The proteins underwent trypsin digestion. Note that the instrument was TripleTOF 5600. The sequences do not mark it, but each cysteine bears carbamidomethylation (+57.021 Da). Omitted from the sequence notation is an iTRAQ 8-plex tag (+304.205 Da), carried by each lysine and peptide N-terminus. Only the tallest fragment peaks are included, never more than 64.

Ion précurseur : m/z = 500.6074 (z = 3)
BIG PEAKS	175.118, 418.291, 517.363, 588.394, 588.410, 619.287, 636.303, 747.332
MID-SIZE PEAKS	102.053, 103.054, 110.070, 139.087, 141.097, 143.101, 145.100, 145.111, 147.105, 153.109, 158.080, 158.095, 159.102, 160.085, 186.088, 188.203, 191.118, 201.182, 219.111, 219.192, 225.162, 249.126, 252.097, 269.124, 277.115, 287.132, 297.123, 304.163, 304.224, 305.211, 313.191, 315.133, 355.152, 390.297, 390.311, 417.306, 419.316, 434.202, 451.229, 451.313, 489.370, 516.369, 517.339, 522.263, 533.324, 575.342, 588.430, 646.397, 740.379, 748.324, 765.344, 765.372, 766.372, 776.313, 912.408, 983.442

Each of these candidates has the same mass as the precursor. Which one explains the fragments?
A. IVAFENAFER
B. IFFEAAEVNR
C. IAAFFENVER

A, IVAFENAFER. Ion matches (b and y): 11 for A, 2 for B and 3 for C.

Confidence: confident
Fragment annotation: 102.05 Imm-E, 158.10 y1-NH3+, 175.12 y1+, 191.12 AF-CO internal, 219.11 AF internal, 277.12 FE internal, 287.13 y2-NH3+, 304.16 y2+, 305.21 intact tag, 390.30 a1+, 418.29 b1+, 434.20 y3-NH3+, 451.23 y3+, 489.37 a2+, 517.36 b2+, 522.26 y4+, 588.41 b3+, 619.29 y5-NH3+, 636.30 y5+, 747.33 y6-H2O+, 748.32 y6-NH3+, 765.34 y6+, 912.41 y7+, 983.44 y8+